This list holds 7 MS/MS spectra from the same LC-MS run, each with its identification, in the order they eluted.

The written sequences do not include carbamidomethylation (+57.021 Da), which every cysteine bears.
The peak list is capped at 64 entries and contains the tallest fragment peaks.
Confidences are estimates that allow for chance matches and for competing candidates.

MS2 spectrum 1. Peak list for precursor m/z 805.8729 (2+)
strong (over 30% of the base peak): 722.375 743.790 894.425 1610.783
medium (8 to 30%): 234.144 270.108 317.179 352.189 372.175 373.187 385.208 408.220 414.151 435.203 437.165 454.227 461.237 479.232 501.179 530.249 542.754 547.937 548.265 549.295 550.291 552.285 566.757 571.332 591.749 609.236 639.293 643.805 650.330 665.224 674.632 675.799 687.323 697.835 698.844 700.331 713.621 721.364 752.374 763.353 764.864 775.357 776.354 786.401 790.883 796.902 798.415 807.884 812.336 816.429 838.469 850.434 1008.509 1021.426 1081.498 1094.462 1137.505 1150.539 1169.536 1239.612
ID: ELEASSTGDATSDLSK
How sure: high, 90%
Mass error: -0.4 ppm; Bonds covered: 7 of 15
Ion assignments:
ion	m/z
y2	234.14
y5	549.30
y6	650.33
y7	721.36
y11	1081.50
b3	372.18
b5	530.25
b8	775.36
y12-H2O	1150.54
y14-H2O^2	675.80

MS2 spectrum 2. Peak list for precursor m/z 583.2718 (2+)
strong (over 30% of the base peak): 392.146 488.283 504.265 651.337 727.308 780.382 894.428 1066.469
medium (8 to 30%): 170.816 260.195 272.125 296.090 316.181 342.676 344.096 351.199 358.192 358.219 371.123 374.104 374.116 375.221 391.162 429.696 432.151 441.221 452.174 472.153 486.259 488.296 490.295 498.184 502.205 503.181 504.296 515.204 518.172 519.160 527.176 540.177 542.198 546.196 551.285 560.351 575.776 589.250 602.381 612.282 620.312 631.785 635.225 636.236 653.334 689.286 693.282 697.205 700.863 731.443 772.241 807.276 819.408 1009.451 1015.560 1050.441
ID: VGDNEFEDIK
How sure: very high, 99%
Mass error: -0.7 ppm; Bonds covered: 8 of 9
Ion assignments:
ion	m/z
y2	260.20
y3	375.22
y4	504.27
y5	651.34
y6	780.38
y7	894.43
y8	1009.45
y9	1066.47
b3	272.13
b5	515.20
y3-NH3	358.19
y4-H2O	486.26
b5-NH3	498.18
int. NEF	391.16
int. FED	392.15

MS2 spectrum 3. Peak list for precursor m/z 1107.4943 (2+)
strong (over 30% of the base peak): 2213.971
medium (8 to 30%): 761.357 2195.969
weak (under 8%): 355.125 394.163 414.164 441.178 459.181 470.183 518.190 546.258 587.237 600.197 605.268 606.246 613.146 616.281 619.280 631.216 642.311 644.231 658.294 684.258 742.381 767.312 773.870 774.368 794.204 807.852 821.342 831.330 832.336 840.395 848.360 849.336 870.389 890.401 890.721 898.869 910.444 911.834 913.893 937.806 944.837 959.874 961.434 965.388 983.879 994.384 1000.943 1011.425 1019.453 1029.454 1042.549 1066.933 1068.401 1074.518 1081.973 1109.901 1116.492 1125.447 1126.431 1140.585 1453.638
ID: QSNEQNFYELAESQNEQR
How sure: very high, 99%
Mass error: +5.4 ppm; Bonds covered: 9 of 17
Ion assignments:
ion	m/z
y4	546.26
y6	761.36
y7	890.40
y8	961.43
y9	1074.52
b4	459.18
b5	587.24
b7	848.36
b8	1011.43
b12	1453.64
b4-H2O	441.18
b6-NH3	684.26
b7-NH3	831.33
b8-NH3	994.38
precursor	2213.97
b7-NH3+i	832.34

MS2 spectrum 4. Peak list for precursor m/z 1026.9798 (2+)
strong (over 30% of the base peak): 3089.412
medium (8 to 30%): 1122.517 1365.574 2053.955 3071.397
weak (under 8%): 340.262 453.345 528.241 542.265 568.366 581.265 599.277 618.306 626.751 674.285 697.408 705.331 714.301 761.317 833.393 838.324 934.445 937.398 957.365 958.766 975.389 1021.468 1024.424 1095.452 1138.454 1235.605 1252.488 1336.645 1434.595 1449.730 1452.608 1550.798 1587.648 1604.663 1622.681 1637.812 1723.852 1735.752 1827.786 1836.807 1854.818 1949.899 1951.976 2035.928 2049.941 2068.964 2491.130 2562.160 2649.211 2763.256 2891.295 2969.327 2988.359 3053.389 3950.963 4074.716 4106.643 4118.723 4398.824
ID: IIILDECTASVDDAM[+15.9949]DQK
How sure: high, 90%
Mass error: +2.9 ppm; Bonds covered: 8 of 17
Ion assignments:
ion	m/z
y7	838.32
y8	937.40
y9	1024.42
y10	1095.45
b3	340.26
b4	453.35
b5	568.37
b6	697.41

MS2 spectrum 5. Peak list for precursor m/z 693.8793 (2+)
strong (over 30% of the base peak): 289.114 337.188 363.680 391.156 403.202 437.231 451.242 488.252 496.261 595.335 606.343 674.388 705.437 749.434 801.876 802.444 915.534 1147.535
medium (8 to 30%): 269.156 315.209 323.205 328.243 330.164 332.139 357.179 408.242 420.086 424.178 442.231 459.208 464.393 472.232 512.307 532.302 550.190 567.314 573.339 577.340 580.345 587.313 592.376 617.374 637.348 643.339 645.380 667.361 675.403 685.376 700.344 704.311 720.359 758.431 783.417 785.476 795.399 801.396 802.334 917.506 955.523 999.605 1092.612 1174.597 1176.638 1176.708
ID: VLGSDIQGTILDR
How sure: high, 90%
Mass error: -5.3 ppm; Bonds covered: 5 of 12
Ion assignments:
ion	m/z
y5	617.37
y6	674.39
y7	802.44
y8	915.53
y11	1174.60
b5	472.23
b6-H2O	567.31
precursor-NH3^2	685.38

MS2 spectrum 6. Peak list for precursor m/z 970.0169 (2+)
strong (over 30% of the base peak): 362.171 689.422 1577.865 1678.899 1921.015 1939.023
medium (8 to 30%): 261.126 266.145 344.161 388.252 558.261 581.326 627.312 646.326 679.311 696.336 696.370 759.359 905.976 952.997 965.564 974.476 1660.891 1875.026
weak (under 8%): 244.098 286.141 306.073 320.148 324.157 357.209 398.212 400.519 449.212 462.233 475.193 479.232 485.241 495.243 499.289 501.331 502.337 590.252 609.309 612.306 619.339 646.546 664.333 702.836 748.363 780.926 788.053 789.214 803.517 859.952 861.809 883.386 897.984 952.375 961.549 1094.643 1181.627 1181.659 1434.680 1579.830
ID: IM[+15.9949]TPSVNSQYISTIGLAK
How sure: high, 90%
Mass error: +3.1 ppm; Bonds covered: 7 of 17
Ion assignments:
ion	m/z
y4	388.25
y5	501.33
y7	689.42
y9	965.56
y15	1577.87
y16	1678.90
b2	261.13
b3	362.17
b7	759.36
b9	974.48
y15-NH3^2	780.93
y16-H2O	1660.89
b3-H2O	344.16
b6-CH4SO	581.33
b6-H2O	627.31
precursor	1939.02
int. TPS	286.14

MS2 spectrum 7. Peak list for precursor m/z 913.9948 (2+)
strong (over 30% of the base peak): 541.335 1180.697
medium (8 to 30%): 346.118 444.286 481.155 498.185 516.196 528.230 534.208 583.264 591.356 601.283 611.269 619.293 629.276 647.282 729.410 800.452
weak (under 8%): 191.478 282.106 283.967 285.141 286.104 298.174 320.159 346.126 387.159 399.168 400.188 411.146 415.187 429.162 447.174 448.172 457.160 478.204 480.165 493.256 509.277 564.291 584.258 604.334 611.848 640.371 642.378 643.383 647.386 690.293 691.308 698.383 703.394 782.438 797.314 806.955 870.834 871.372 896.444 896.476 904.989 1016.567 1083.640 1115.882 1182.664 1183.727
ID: SEETSIPGIIASTPPISK
How sure: very high, 99%
Mass error: +4.2 ppm; Bonds covered: 10 of 17
Ion assignments:
ion	m/z
y4	444.29
y5	541.34
y6	642.38
y7	729.41
y8	800.45
y11	1083.64
y12	1180.70
y13^2	647.39
b3	346.13
b4	447.17
b5	534.21
b6	647.28
y8-H2O	782.44
b4-H2O	429.16
b5-H2O	516.20
b6-H2O	629.28
b9-H2O	896.44
a6	619.29
precursor-H2O^2	904.99
int. SIP	298.17

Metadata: The biological material was derived from Schizosaccharomyces pombe 927. The study identifies translational activators (Cbp7, Cbp8) and partners controlling Cytb and Cox1 synthesis in fission yeast mitochondria. cMyc-tagged Cbp7, Mrh5 and Ppr4 were immunoprecipitated from mitochondrial extracts, with an untagged wild type as control, and co-purifying proteins were identified by LC-MS/MS. Conditions of this sample: material: mitochondria; extract: anti-cMyc immunoprecipitate. Digested with trypsin. Data were collected on timsTOF Pro.